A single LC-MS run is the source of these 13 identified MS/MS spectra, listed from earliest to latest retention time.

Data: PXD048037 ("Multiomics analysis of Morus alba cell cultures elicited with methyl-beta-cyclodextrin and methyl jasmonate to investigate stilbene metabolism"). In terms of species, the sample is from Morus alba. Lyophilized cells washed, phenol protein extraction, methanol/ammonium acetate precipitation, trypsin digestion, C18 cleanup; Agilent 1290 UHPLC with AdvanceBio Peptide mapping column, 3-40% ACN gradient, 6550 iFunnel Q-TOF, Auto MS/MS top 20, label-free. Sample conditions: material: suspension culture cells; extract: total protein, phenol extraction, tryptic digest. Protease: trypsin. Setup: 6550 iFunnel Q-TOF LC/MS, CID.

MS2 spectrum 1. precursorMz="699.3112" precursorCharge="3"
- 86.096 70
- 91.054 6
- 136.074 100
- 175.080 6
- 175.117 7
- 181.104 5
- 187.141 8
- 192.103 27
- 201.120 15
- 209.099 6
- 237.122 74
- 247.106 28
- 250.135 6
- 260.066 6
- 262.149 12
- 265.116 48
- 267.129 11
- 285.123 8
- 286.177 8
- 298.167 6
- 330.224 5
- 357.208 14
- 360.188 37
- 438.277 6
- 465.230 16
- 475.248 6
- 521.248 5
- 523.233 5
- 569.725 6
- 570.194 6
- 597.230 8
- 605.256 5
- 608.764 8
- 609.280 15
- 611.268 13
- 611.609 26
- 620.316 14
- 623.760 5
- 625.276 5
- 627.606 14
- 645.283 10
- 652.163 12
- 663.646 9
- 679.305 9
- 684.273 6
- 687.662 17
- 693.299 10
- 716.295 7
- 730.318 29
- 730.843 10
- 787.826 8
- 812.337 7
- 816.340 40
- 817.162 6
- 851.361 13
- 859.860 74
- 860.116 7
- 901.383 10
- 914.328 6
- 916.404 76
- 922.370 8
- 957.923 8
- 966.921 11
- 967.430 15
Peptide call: YTISGDGGEAHSDWVSC(cam)VR
Probability: 0.99
Ion assignments:
86.10	immonium L/I
136.07	immonium Y
175.12	y1+
201.12	int. IS
209.10	y3-NH3++
237.12	a2+
247.11	b2-H2O+
265.12	b2+
360.19	b3-H2O+
465.23	b4+
521.25	y4+
611.27	y17+++
620.32	y5+
693.30	parent-H2O+++
730.32	y13++
787.83	y14++
816.34	y15++
859.86	y16++
916.40	y17++
957.92	y18-H2O++
966.92	y18++
967.43	y18++ isotope

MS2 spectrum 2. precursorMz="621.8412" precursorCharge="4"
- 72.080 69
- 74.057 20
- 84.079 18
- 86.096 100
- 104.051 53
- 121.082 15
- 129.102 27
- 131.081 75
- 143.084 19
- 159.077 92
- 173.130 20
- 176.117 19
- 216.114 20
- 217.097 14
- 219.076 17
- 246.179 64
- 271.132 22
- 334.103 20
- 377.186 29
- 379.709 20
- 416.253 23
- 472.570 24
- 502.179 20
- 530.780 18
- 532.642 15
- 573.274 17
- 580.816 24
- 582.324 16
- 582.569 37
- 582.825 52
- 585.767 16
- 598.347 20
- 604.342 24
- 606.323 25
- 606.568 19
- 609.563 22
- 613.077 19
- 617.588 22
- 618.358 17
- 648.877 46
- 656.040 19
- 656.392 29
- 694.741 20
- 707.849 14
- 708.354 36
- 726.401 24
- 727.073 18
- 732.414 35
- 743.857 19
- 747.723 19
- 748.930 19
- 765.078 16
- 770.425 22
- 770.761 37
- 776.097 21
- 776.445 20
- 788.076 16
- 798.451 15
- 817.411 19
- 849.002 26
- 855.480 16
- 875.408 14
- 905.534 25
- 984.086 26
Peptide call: ASMDNGVLTVTVPKEEVKKPDVK
Probability: 0.90
Ion assignments:
72.08	immonium V
86.10	immonium L/I
104.05	immonium M
129.10	y1-H2O+
131.08	a2+
159.08	b2+
246.18	y2+
334.10	int. SMD
532.64	y14+++
582.32	y21++++
582.57	y21++++ isotope
582.83	y21++++ 2nd isotope
617.59	parent-NH3++++
648.88	y11++
732.41	y20+++
748.93	y13++
776.10	y21+++
849.00	y15++
905.53	y16++

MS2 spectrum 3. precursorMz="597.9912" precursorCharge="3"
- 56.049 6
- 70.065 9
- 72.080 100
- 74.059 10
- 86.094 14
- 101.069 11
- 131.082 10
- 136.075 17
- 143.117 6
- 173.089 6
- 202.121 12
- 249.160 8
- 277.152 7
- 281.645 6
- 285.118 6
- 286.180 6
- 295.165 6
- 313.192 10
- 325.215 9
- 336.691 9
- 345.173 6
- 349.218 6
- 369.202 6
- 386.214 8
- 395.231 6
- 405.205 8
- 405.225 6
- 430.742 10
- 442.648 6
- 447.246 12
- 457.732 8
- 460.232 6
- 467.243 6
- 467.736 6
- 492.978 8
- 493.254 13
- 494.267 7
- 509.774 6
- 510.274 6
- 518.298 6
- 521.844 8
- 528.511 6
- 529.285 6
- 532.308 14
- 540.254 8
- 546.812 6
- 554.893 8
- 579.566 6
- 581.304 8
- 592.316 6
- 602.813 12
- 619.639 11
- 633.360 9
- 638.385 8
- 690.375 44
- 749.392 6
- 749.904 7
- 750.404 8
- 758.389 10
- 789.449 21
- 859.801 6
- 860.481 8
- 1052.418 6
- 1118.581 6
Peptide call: LYQLAQGGTAVGTGLNTK
Probability: 0.99
Ion assignments:
72.08	immonium V
74.06	y1++
86.09	immonium L/I
136.08	immonium Y
173.09	y3-NH3++
249.16	a2+
277.15	b2+
336.69	y7-H2O++
345.17	y3-NH3+
386.21	y8-H2O++
395.23	y8++
405.21	b3+
430.74	y9++
509.77	y11++
510.27	y11++ isotope
518.30	b4+
529.29	y12-H2O++
532.31	y5+
592.32	parent-NH3+++
633.36	y6+
690.38	y7+
749.39	y16-H2O++
749.90	y16-NH3++
750.40	y16-NH3++ isotope
789.45	y8+
860.48	y9+

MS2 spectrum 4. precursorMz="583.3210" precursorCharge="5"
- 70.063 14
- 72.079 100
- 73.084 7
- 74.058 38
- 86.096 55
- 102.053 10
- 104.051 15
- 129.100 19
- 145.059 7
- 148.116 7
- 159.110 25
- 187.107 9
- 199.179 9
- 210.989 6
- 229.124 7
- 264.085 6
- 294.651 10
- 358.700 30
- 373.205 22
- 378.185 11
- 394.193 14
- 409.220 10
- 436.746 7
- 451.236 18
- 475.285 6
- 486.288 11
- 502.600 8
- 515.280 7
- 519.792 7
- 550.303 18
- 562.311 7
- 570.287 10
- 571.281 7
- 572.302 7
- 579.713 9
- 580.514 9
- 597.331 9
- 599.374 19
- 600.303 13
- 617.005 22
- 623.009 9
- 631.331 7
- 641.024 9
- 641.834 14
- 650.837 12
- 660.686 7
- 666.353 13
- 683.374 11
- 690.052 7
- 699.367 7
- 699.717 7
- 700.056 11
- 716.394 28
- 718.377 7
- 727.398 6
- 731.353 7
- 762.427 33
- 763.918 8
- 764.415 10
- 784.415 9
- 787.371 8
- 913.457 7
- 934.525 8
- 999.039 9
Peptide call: ALNDHHVLLEGTLLKPNMVTPGSEAKK
Probability: 0.90
Ion assignments:
70.06	immonium P
72.08	immonium V
73.08	immonium V isotope
74.06	y1++
86.10	immonium L/I
102.05	immonium E
104.05	immonium M
129.10	y1-H2O+
145.06	int. GS
358.70	y7++
394.19	b7++
409.22	y8++
475.29	y4+
515.28	y10-H2O++
562.31	y5+
570.29	int. PGSEAK
572.30	y11-H2O++
579.71	parent-H2O^5
600.30	b11++
641.83	b12-H2O++
650.84	b12++
666.35	b18+++
699.37	y7-NH3+
716.39	y7+
763.92	b14++
764.42	b14++ isotope
784.42	b22+++
787.37	b7+
999.04	b18++

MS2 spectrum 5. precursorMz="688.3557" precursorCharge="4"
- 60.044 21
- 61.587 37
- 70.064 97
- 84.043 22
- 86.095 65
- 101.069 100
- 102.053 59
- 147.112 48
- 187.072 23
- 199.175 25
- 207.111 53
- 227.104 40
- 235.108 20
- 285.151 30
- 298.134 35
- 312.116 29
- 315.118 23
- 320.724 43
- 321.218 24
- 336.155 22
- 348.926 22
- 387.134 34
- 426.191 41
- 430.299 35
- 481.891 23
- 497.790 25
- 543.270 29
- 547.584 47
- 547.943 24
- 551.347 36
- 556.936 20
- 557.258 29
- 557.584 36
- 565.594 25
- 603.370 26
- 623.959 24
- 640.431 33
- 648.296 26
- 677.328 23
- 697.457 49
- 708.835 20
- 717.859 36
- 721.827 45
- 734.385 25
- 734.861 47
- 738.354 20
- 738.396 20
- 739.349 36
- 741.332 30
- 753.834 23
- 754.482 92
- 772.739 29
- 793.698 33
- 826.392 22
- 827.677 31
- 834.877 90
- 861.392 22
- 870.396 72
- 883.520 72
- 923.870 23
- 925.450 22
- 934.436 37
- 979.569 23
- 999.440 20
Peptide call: FSGGSHGFVVGHIC(cam)PEAQEGGPIGLIK
Probability: 0.90
Ion assignments:
60.04	immonium S
70.06	immonium P
84.04	immonium E-H2O
86.10	immonium L/I
101.07	immonium Q
102.05	immonium E
147.11	y1+
207.11	a2+
235.11	b2+
320.72	y6++
387.13	int. C(cam)PE
430.30	y4+
497.79	y10-NH3++
640.43	y6+
697.46	y7+
721.83	b14++
754.48	y8+
834.88	b16++
861.39	b17-H2O++
870.40	b17++
883.52	y9+
934.44	b18++

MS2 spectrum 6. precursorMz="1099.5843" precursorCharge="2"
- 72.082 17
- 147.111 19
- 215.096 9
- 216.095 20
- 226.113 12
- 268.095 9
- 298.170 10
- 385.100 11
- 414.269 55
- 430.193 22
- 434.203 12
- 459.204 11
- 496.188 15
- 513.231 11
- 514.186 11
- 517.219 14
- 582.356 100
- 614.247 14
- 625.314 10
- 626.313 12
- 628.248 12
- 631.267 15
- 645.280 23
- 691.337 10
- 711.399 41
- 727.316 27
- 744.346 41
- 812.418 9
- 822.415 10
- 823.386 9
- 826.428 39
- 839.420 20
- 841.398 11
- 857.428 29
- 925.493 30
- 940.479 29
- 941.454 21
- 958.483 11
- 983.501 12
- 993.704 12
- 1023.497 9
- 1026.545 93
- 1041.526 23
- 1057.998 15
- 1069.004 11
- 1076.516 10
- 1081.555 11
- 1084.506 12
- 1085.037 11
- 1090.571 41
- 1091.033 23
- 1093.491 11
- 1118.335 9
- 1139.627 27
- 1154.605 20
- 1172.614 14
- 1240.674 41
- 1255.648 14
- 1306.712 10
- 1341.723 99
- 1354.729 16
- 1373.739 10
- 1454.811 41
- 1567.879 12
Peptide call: VDTNSNLLTTITVDEPAPGLK
Probability: 0.99
Ion assignments:
72.08	immonium V
147.11	y1+
216.10	int. TN
414.27	y4+
430.19	b4+
517.22	b5+
582.36	y6+
614.25	b6-NH3+
631.27	b6+
711.40	y7+
727.32	b7-NH3+
744.35	b7+
826.43	y8+
839.42	b8-H2O+
857.43	b8+
925.49	y9+
940.48	b9-H2O+
941.45	b9-NH3+
958.48	b9+
1026.55	y10+
1041.53	b10-H2O+
1090.57	parent-H2O++
1139.63	y11+
1154.61	b11-H2O+
1172.61	b11+
1240.67	y12+
1255.65	b12-H2O+
1341.72	y13+
1354.73	b13-H2O+
1454.81	y14+
1567.88	y15+

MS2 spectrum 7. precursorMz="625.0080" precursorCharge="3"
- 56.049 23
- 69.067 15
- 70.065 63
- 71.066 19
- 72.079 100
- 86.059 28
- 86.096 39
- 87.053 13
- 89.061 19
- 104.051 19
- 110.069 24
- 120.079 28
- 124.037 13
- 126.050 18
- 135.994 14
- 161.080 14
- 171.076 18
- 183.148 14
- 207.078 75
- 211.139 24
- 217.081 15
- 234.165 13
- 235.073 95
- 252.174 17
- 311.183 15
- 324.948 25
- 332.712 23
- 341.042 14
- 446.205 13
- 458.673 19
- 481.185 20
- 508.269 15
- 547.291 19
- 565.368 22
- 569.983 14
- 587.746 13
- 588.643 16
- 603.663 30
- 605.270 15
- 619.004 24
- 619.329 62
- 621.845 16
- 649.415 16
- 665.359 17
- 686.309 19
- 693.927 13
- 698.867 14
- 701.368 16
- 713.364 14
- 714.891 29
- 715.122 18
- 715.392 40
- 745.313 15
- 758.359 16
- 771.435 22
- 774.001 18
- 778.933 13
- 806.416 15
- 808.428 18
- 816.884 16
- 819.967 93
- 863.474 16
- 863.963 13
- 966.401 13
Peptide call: M(ox)SPLVSALHLYDVANVK
Probability: 0.90
Ion assignments:
70.07	immonium P
72.08	immonium V
86.10	immonium L/I
104.05	immonium M
110.07	immonium H
171.08	b2-CH4SO+
207.08	a2+
235.07	b2+
603.66	parent-CH4SO+++
619.00	parent-H2O+++
619.33	parent-NH3+++
621.85	y11++
665.36	y12++
714.89	y13++
715.39	y13++ isotope
771.44	y14++
808.43	y7+
819.97	y15++
863.47	y16++

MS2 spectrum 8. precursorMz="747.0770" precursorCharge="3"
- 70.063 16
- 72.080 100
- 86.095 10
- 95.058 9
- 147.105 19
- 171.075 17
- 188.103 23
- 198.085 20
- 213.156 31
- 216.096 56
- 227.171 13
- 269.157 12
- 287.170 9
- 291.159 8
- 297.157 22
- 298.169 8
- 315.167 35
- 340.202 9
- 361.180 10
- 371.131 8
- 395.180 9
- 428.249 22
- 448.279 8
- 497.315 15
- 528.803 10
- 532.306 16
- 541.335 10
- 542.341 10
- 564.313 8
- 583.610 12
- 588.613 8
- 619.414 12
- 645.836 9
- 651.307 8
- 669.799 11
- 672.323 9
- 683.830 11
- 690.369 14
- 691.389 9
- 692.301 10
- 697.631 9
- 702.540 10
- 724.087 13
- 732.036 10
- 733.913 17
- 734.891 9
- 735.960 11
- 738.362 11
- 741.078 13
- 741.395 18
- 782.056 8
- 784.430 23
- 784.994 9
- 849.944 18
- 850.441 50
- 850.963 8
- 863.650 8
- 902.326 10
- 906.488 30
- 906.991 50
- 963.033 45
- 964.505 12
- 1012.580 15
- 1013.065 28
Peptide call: NTVIIMTSNLGAEHLLAGLSGK
Probability: 0.90
Ion assignments:
72.08	immonium V
86.10	immonium L/I
188.10	a2+
198.09	b2-H2O+
216.10	b2+
287.17	a3+
297.16	b3-H2O+
315.17	b3+
428.25	b4+
448.28	y9++
532.31	y6+
541.34	b5+
733.91	y15++
741.08	parent-H2O+++
741.40	parent-NH3+++
784.43	y16++
849.94	y17++
906.49	y18++
906.99	y18++ isotope
963.03	y19++
1012.58	y20++

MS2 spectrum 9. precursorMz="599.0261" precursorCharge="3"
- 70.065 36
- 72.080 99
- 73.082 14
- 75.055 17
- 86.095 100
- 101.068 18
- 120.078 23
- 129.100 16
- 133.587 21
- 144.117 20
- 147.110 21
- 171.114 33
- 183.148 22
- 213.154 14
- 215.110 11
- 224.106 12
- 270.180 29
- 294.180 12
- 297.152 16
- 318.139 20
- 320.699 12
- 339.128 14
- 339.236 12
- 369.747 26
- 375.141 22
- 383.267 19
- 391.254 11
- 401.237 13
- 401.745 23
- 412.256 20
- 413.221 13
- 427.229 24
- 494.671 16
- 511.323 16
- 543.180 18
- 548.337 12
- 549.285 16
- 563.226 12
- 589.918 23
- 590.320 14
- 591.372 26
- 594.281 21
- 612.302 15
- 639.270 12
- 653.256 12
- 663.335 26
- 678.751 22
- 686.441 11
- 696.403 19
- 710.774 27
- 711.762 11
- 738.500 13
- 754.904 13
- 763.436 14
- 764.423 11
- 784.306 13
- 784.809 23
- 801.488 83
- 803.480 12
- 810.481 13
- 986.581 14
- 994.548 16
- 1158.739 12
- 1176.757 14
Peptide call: VAVLGAAGGIGQPLALLM(ox)K
Probability: 0.90
Ion assignments:
70.07	immonium P
72.08	immonium V
73.08	immonium V isotope
86.10	immonium L/I
147.11	y1+
171.11	b2+
270.18	b3+
383.27	b4+
511.32	b6+
696.40	b9+
763.44	y16++
801.49	y7+
986.58	y9+

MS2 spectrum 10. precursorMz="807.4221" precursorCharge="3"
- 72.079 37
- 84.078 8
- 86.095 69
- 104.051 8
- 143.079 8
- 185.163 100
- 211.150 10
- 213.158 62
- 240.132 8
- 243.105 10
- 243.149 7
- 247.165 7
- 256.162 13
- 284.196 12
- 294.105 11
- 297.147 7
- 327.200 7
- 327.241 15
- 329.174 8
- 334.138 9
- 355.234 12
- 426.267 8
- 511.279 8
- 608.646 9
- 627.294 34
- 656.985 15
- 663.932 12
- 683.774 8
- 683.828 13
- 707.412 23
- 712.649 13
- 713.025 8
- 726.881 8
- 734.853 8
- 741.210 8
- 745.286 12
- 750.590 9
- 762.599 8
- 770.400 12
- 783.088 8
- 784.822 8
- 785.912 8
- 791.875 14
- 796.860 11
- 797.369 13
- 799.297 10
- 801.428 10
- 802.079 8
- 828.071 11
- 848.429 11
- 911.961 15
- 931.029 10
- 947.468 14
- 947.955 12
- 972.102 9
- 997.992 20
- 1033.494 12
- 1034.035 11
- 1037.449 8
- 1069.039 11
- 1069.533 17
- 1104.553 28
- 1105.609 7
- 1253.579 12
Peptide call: LVAAATAQLNTLPFYHSFWNR
Probability: 0.90
Ion assignments:
72.08	immonium V
86.10	immonium L/I
143.08	int. AA
185.16	a2+
213.16	b2+
284.20	b3+
327.24	a4+
355.23	b4+
426.27	b5+
627.29	y9++
683.83	y10++
713.03	y18+++
801.43	parent-H2O+++
911.96	y14++
947.47	y15++
997.99	y16++
1069.04	y18++
1069.53	y18++ isotope
1104.55	y19++
1253.58	y9+

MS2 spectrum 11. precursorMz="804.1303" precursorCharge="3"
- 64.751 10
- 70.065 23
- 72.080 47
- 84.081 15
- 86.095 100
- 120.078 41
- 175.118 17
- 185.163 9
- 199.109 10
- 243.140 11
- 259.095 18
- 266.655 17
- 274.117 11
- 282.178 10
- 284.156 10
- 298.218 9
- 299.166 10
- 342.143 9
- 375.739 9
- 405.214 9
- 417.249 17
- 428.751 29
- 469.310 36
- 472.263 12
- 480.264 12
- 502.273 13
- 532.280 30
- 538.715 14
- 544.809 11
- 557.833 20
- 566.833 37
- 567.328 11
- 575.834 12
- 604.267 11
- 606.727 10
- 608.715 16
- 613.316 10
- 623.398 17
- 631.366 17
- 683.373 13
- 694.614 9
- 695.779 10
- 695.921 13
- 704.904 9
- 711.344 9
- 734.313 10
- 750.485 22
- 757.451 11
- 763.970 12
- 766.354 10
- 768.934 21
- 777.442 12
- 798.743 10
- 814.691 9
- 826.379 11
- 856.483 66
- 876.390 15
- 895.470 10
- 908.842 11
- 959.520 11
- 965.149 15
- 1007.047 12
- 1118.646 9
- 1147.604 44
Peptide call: KLNLPALPTTTIGSFPQTLELR
Probability: 0.90
Ion assignments:
70.07	immonium P
84.08	immonium K-NH3
86.10	immonium L/I
120.08	immonium F
175.12	y1+
282.18	int. LPA
375.74	b7++
417.25	y3+
428.75	y7++
469.31	b4+
502.27	y8++
566.83	b11-H2O++
567.33	b11-NH3++
575.83	b11++
631.37	y5+
750.49	b7+
768.93	b15-H2O++
856.48	y7+
1118.65	b21++
1147.60	y10+

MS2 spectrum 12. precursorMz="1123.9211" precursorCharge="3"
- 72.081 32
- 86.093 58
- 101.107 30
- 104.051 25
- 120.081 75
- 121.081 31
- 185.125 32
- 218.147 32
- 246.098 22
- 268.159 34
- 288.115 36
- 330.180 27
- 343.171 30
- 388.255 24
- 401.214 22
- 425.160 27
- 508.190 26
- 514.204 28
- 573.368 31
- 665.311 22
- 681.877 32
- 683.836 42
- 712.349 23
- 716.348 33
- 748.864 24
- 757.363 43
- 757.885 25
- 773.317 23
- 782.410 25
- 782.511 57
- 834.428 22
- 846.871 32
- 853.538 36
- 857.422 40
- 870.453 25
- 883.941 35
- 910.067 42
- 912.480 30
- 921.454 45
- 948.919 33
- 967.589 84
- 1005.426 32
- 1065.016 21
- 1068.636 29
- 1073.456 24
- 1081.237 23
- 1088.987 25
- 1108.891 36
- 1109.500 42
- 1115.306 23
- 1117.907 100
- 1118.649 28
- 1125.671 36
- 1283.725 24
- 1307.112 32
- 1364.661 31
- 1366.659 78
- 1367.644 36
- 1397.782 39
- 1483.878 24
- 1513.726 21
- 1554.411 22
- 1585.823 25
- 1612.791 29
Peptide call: ALIEEALHGSDMVFVTAGMGGGTGTGGAPIIAGIAK
Probability: 0.90
Ion assignments:
72.08	immonium V
86.09	immonium L/I
101.11	immonium K
104.05	immonium M
120.08	immonium F
185.13	b2+
218.15	y2+
388.26	y4+
683.84	b13++
757.36	b14++
782.51	y8+
853.54	y9+
857.42	b16++
870.45	y21-H2O++
883.94	b17-H2O++
921.45	b18++
967.59	y11+
1068.64	y12+
1117.91	parent-H2O+++
1125.67	y13+
1283.73	y15+
1307.11	y29-NH3++
1366.66	b13+
1397.78	y17+
1513.73	b14+
1585.82	y19+
1612.79	b15+

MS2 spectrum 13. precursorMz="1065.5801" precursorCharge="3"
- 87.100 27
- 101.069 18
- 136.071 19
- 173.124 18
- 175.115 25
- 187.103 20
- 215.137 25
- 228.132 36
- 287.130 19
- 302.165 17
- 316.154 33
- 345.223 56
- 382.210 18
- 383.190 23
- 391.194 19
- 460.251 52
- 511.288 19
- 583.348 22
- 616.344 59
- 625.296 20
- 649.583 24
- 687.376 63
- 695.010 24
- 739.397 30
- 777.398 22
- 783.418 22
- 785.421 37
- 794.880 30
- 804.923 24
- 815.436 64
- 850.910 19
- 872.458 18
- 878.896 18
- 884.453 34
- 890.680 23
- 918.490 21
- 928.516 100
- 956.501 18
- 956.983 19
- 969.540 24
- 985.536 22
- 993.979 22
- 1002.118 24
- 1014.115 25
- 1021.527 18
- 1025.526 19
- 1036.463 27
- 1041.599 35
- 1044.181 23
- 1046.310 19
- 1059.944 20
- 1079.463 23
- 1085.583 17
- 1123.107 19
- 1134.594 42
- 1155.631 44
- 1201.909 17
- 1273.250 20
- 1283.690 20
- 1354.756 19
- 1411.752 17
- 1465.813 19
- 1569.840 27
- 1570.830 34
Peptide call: LNYPGLDVIGGNVVTISQAQNLIQAGVDGLR
Probability: 0.99
Ion assignments:
101.07	immonium Q
215.14	int. TI
228.13	b2+
345.22	y3+
383.19	int. PGLD
391.19	b3+
460.25	y4+
616.34	y6+
687.38	y7+
785.42	y15++
815.44	y8+
872.46	b8+
928.52	y9+
985.54	b9+
1025.53	b10-NH3+
1041.60	y10+
1155.63	y11+
1283.69	y12+
1354.76	y13+
1411.75	b14+
1569.84	y15+
1570.83	y15+ isotope